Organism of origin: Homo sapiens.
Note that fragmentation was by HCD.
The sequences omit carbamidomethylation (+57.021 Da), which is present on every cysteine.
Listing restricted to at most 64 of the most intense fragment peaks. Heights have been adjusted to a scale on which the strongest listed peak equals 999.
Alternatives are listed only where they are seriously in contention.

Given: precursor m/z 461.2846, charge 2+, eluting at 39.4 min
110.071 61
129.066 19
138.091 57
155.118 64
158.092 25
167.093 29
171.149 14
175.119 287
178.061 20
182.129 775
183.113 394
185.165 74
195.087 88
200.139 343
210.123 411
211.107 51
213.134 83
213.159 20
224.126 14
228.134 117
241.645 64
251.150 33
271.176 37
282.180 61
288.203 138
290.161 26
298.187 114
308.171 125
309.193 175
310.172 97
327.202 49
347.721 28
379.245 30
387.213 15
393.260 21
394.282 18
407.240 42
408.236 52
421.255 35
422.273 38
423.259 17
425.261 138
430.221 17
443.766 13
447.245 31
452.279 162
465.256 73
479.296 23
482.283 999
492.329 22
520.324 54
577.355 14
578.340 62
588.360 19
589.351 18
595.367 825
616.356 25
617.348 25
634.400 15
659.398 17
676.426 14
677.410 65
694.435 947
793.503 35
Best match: QVVLGHLR
P(correct): 99%
Calculated mass: 920.5556 Da; Precursor error: -1.0 ppm; Intensity explained: 76%; From protein: 3-ketoacyl-CoA thiolase, peroxisomal (ACAA1, P09110); Position in protein: 5-12; Species: Homo sapiens
Assigned peaks:
- 110.071: H immonium
- 158.092: y1-NH3
- 167.093: int. GH-CO
- 175.119: y1
- 185.165: int. VL-CO
- 195.087: int. GH
- 200.139: a2
- 210.123: b2-H2O
- 211.107: b2-NH3
- 213.159: int. VL
- 228.134: b2
- 241.645: y4 2+
- 251.150: int. HL
- 271.176: y2-NH3
- 288.203: y2
- 298.187: y5 2+
- 308.171: int. LGH
- 309.193: b3-H2O
- 310.172: b3-NH3
- 327.202: b3
- 347.721: y6 2+
- 407.240: int. VLGH
- 408.236: y3-NH3
- 421.255: int. LGHL
- 422.273: b4-H2O
- 423.259: b4-NH3
- 425.261: y3
- 452.279: precursor-H2O 2+
- 465.256: y4-NH3
- 479.296: b5-H2O
- 482.283: y4
- 578.340: y5-NH3
- 595.367: y5
- 616.356: b6-H2O
- 677.410: y6-NH3
- 694.435: y6
- 793.503: y7